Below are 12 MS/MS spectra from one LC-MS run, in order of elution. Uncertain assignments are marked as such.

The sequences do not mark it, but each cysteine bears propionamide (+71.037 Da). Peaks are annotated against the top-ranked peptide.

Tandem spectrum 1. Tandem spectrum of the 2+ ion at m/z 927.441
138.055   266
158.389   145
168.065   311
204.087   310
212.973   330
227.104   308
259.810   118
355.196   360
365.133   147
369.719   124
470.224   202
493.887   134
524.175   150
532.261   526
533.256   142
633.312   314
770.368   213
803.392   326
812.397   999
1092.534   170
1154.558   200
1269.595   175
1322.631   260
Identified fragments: {"227.104": "int. EP", "355.196": "int. PEK", "470.224": "int. PEKN(deam)", "532.261": "y5+", "633.312": "y6+", "770.368": "y7+", "803.392": "y15-H2O++", "812.397": "y15++", "1269.595": "y12+", "1322.631": "b12+"}
Assignment: TEPEKN(deam)GEVVHTPETSV (85%)

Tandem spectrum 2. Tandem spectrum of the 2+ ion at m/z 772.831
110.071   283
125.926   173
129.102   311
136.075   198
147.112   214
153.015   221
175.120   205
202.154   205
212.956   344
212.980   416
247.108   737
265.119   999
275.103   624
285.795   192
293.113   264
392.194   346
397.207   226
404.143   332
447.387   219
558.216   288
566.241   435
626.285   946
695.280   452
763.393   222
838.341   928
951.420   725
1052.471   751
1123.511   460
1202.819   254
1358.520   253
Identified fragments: {"129.102": "y1-H2O+", "136.075": "immonium Y", "147.112": "y1+", "265.119": "a2+", "275.103": "b2-H2O+", "293.113": "b2+", "392.194": "y3+", "404.143": "b3-H2O+", "566.241": "y4+", "695.280": "y5+", "838.341": "y6+", "951.420": "y7+", "1052.471": "y8+", "1123.511": "y9+"}
Assignment: EYEATLE(me)ECCAK (90%)

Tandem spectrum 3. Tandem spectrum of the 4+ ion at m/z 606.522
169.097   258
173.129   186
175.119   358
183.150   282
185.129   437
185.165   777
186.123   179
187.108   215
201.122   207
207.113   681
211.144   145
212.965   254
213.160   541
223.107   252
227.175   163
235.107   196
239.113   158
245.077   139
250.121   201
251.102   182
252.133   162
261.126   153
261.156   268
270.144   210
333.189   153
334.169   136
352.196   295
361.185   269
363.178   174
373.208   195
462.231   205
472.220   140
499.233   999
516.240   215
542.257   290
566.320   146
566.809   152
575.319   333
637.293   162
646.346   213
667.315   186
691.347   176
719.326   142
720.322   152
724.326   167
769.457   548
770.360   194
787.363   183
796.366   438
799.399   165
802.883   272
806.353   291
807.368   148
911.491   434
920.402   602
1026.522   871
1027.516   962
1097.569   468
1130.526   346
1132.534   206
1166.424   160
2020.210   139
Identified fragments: {"239.113": "b2+", "250.121": "b4++", "261.156": "y2+", "334.169": "b6++", "352.196": "b3+", "472.220": "b8++", "499.233": "b4+", "667.315": "b6+", "719.326": "y6+", "796.366": "b7+", "806.353": "y7+", "920.402": "y8+", "1130.526": "y10+"}
Assignment: THIM(ox)PAEFSSCPLNSDEDVNK via the M+2 peak (98%)

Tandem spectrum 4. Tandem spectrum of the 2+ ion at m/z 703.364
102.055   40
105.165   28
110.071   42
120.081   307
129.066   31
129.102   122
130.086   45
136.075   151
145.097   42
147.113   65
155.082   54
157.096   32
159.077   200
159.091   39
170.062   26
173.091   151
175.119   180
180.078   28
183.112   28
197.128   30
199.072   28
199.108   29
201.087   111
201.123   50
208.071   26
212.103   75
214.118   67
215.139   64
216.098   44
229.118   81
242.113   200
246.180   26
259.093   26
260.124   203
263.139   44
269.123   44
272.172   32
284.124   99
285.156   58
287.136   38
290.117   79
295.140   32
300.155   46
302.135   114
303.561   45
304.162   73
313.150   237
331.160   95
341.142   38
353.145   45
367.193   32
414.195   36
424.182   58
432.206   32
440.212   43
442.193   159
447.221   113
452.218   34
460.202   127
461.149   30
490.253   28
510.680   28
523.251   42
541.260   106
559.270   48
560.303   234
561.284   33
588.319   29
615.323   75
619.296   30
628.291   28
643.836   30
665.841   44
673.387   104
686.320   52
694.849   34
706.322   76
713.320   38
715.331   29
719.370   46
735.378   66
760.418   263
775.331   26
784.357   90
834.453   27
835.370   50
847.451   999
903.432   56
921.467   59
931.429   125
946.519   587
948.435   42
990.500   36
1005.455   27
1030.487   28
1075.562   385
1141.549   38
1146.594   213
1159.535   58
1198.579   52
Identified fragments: {"102.055": "immonium E", "145.097": "int. TA-CO", "155.082": "int. TA-H2O", "159.077": "b2+", "173.091": "int. TA", "175.119": "y1+", "183.112": "int. SI-H2O", "201.087": "int. AE", "201.123": "int. SI", "229.118": "int. EV", "242.113": "b3-H2O+", "260.124": "b3+", "284.124": "int. TAE-H2O", "287.136": "y2-NH3+", "300.155": "int. AEV", "302.135": "int. TAE", "304.162": "y2+", "313.150": "b4-H2O+", "331.160": "b4+", "432.206": "a5+", "442.193": "b5-H2O+", "447.221": "y3+", "460.202": "b5+", "541.260": "b6-H2O+", "559.270": "b6+", "560.303": "y4+", "615.323": "y11-H2O++", "628.291": "b7-H2O+", "643.836": "y12-H2O++", "673.387": "y5+", "694.849": "precursor-NH3++", "715.331": "b8-H2O+", "760.418": "y6+", "847.451": "y7+", "946.519": "y8+", "1075.562": "y9+", "1146.594": "y10+"}
Assignment: TGTAEVSSILE(me)ER (90%)

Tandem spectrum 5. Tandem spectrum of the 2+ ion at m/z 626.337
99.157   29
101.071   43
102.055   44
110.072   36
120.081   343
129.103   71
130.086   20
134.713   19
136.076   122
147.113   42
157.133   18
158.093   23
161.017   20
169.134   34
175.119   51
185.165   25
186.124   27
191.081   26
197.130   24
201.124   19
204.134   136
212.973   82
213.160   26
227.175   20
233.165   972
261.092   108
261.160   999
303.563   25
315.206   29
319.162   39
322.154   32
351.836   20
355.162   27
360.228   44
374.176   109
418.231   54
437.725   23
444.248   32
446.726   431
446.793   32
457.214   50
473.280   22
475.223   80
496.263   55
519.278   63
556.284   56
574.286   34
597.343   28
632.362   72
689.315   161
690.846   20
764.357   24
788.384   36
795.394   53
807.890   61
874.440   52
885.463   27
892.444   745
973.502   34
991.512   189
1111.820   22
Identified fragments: {"120.081": "immonium F", "129.103": "y1-H2O+", "130.086": "y1-NH3+", "147.113": "y1+", "169.134": "int. VP-CO", "185.165": "int. IV-CO", "186.124": "y2-H2O+", "197.130": "int. VP", "201.124": "int. TV", "204.134": "y2+", "213.160": "int. IV", "233.165": "a2+", "261.092": "int. PM(diox)", "261.160": "b2+", "319.162": "y3+", "360.228": "b3+", "374.176": "int. PM(diox)L", "418.231": "y4+", "437.725": "y8-H2O++", "446.726": "y8++", "475.223": "int. PM(diox)LT", "496.263": "y9++", "519.278": "y5+", "632.362": "y6+", "689.315": "int. PM(diox)LTVD", "795.394": "y7+", "874.440": "y8-H2O+", "892.444": "y8+", "973.502": "y9-H2O+", "991.512": "y9+"}
Assignment: FIVPM(diox)LTVDGK (90%)

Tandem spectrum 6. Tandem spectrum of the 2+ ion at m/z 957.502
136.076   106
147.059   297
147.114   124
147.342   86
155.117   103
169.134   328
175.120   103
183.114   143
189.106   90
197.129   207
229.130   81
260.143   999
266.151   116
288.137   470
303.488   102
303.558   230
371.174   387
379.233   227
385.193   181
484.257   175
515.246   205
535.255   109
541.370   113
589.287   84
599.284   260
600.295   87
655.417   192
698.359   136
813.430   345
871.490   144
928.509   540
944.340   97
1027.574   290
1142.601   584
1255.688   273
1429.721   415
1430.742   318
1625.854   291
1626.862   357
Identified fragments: {"147.059": "a1+", "147.114": "y1+", "169.134": "int. PV-CO", "197.129": "int. PV", "260.143": "a2+", "288.137": "b2+", "371.174": "int. PVC", "385.193": "b3+", "484.257": "b4+", "541.370": "y5+", "599.284": "int. PVCID", "655.417": "y6+", "813.430": "y15++", "871.490": "y8+", "928.509": "y9+", "1027.574": "y10+", "1142.601": "y11+", "1255.688": "y12+", "1429.721": "y13+", "1625.854": "y15+", "1626.862": "y15+ isotope"}
Assignment: CLPVCIDVGTDNPALLK via the M+1 peak (99%)

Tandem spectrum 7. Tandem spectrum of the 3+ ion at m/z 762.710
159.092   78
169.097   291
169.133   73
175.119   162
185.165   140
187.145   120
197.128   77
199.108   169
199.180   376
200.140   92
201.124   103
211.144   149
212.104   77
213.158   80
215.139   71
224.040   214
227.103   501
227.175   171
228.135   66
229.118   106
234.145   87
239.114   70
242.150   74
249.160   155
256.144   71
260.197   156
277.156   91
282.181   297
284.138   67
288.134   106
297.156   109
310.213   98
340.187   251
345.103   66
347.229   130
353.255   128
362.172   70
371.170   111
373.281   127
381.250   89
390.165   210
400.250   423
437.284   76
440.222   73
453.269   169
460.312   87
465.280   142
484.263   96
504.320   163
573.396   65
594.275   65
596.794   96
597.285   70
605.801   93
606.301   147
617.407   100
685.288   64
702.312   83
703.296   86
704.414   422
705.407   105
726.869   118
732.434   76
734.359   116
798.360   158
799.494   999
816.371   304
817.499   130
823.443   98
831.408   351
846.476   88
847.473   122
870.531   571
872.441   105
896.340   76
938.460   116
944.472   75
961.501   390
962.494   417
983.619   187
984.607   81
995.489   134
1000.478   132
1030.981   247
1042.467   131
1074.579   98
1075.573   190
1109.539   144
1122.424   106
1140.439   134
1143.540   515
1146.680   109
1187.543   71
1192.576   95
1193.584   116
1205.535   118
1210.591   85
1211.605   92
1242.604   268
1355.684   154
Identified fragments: nothing assigned
Assignment: unknown

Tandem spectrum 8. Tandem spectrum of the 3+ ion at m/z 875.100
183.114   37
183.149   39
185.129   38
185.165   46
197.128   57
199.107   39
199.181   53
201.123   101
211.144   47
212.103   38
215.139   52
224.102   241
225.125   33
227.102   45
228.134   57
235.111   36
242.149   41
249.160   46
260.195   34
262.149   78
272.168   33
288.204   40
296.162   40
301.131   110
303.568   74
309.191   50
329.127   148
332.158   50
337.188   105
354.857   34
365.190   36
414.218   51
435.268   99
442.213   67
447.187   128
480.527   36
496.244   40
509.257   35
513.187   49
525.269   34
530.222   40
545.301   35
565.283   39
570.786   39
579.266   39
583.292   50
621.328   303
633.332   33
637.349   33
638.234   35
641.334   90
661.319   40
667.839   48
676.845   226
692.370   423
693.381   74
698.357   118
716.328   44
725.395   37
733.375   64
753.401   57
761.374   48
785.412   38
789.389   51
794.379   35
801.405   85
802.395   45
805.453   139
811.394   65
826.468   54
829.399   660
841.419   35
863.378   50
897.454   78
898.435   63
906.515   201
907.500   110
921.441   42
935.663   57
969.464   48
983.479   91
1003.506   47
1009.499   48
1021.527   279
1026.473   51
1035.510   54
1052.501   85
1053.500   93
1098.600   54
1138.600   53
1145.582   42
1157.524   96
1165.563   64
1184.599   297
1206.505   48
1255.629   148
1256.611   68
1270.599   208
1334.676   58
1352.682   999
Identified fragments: {"183.149": "int. LP-CO", "185.129": "int. LA", "197.128": "int. TL-H2O", "211.144": "int. LP", "215.139": "int. TL", "242.149": "int. LAG", "288.204": "y2+", "329.127": "int. PGC", "332.158": "int. PAY", "365.190": "b4+", "435.268": "y3+", "442.213": "int. PGCL", "447.187": "int. PAYD", "579.266": "b11++", "621.328": "y5+", "641.334": "b6+", "661.319": "int. PAYDTL", "667.839": "y12-H2O++", "676.845": "y12++", "692.370": "y6+", "698.357": "b7+", "733.375": "y13++", "801.405": "a8+", "805.453": "y7+", "811.394": "b8-H2O+", "829.399": "b8+", "897.454": "y16++", "906.515": "y8+", "983.479": "b10+", "1003.506": "y9-H2O+", "1021.527": "y9+", "1157.524": "b11+", "1184.599": "y10+", "1255.629": "y11+", "1270.599": "b12+", "1334.676": "y12-H2O+", "1352.682": "y12+"}
Assignment: GHGIYLGMPGCLPAYDTLAGEFIR via the M+1 peak (99%)

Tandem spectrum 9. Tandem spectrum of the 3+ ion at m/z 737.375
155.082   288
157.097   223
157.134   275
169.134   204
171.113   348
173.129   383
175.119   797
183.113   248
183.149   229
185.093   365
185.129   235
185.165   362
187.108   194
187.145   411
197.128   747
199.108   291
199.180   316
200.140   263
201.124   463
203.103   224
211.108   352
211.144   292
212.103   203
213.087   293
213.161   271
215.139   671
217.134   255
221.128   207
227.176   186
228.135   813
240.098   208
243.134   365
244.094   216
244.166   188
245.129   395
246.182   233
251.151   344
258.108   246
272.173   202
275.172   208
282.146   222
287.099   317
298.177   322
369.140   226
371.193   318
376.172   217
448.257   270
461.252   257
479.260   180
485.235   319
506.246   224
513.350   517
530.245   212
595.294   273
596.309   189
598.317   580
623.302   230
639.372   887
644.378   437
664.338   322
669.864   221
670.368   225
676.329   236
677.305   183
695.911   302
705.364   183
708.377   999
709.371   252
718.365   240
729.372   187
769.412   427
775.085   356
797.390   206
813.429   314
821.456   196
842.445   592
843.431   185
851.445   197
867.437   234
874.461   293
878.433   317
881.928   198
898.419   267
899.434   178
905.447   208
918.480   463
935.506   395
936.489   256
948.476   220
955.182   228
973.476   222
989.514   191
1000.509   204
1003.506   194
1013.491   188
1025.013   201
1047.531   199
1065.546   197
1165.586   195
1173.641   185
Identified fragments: {"200.140": "a2+", "211.108": "b2-NH3+", "228.135": "b2+", "246.182": "y2+", "371.193": "int. QEL", "376.172": "int. PFM", "448.257": "y4+", "485.235": "b4+", "595.294": "y5+", "598.317": "b5+", "644.378": "y6-CH4SO+", "708.377": "y6+", "797.390": "y14-H2O++", "821.456": "y7+", "842.445": "b7+", "918.480": "y8-NH3+", "935.506": "y8+", "973.476": "b8+", "1047.531": "y9-NH3+", "1165.586": "y10+"}
Assignment: VQQELPFMATENIIM(ox)AMVK via the M+1 peak (95%)

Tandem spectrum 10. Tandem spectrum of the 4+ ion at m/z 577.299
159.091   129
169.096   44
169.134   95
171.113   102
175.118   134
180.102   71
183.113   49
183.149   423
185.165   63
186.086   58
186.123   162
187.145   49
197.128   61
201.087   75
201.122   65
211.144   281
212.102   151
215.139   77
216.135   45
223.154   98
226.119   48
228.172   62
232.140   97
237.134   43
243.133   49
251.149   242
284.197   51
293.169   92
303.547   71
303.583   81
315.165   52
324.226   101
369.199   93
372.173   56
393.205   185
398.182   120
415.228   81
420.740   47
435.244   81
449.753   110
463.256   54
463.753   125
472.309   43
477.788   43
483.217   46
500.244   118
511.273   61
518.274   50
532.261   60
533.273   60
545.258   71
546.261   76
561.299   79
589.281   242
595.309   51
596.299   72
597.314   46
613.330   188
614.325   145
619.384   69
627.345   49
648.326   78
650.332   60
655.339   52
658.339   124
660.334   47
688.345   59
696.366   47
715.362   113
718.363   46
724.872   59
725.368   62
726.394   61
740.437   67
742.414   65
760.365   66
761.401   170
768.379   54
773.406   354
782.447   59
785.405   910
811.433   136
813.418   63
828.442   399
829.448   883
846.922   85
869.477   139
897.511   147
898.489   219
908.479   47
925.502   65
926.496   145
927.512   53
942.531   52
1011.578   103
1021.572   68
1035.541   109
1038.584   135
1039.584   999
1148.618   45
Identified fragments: {"159.091": "immonium W", "169.096": "b2-NH3+", "175.118": "y1+", "186.123": "b2+", "232.140": "y2+", "315.165": "b3+", "369.199": "y3+", "372.173": "b7-NH3++", "393.205": "y7++", "398.182": "int. PNW", "449.753": "y8++", "483.217": "b5-NH3+", "500.244": "b5+", "518.274": "y9++", "532.261": "y4+", "589.281": "y5+", "595.309": "b6-H2O+", "596.299": "b6-NH3+", "613.330": "b6+", "648.326": "int. PNWLH", "688.345": "y6+", "696.366": "b7-CH4SO+", "724.872": "y12++", "725.368": "y12++ isotope", "760.365": "b7+", "768.379": "y7-NH3+", "773.406": "y13++", "785.405": "y7+", "846.922": "y14++", "898.489": "y8+", "1035.541": "y9+", "1148.618": "y10+"}
Assignment: GKENALM(ox)PNWLHLPVGYHGR via the M+1 peak (99%)

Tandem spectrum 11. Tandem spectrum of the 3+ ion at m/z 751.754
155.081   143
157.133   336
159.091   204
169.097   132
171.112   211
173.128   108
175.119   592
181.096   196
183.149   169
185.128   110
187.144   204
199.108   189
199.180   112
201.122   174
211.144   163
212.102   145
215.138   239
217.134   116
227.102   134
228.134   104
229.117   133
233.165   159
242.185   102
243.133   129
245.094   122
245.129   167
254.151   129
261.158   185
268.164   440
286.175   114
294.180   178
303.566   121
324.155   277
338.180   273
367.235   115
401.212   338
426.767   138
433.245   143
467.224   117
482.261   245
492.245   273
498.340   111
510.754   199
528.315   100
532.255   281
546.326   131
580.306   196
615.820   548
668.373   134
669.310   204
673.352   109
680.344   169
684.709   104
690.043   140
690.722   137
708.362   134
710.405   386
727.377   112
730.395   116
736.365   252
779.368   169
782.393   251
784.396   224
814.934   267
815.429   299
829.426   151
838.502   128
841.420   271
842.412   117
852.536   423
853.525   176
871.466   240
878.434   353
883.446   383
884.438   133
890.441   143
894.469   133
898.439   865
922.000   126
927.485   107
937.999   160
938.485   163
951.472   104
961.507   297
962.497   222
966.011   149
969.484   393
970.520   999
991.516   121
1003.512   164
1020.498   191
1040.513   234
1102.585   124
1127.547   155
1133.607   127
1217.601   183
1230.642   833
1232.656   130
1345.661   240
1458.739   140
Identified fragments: {"157.133": "a2+", "175.119": "y1+", "185.128": "b2+", "401.212": "y3+", "510.754": "y8++", "532.255": "y4+", "615.820": "y10++", "669.310": "y5+", "690.043": "y18+++", "782.393": "y6+", "814.934": "y14++", "815.429": "y14++ isotope", "871.466": "y15++", "883.446": "y7+", "922.000": "y16++", "961.507": "y17-H2O++", "970.520": "y17++", "1020.498": "y8+", "1133.607": "y9+", "1230.642": "y10+", "1345.661": "y11+", "1458.739": "y12+"}
Assignment: AIKPTLGLIDPLHTLHMPER via the M+1 peak (99%)

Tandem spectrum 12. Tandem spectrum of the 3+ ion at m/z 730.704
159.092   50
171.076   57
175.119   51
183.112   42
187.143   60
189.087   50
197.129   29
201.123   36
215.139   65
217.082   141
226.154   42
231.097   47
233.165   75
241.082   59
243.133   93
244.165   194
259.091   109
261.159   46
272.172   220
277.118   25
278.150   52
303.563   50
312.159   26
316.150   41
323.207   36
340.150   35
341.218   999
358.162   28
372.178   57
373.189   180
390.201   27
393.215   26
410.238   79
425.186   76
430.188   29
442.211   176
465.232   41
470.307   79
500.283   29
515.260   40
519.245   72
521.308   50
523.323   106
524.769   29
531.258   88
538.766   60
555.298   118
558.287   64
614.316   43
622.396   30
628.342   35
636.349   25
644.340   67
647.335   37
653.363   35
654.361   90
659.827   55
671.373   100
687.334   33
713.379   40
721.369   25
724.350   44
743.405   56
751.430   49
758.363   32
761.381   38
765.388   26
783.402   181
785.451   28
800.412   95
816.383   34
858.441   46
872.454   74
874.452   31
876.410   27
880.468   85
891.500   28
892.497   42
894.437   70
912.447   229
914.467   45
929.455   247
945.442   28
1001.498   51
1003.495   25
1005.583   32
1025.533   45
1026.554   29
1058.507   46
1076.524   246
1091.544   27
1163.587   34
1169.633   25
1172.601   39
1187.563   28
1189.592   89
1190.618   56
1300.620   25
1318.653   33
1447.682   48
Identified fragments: nothing assigned
Assignment: no peptide assigned

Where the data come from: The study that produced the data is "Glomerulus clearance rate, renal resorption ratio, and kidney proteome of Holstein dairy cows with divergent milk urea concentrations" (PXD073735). Organism(s): Bos taurus. Sample details: strain: German Holstein; material: kidney cortex and medulla; medium: total mixed ration, 15% crude protein. Proteolytic enzyme: trypsin. For these measurements the instrument was Q Exactive HF.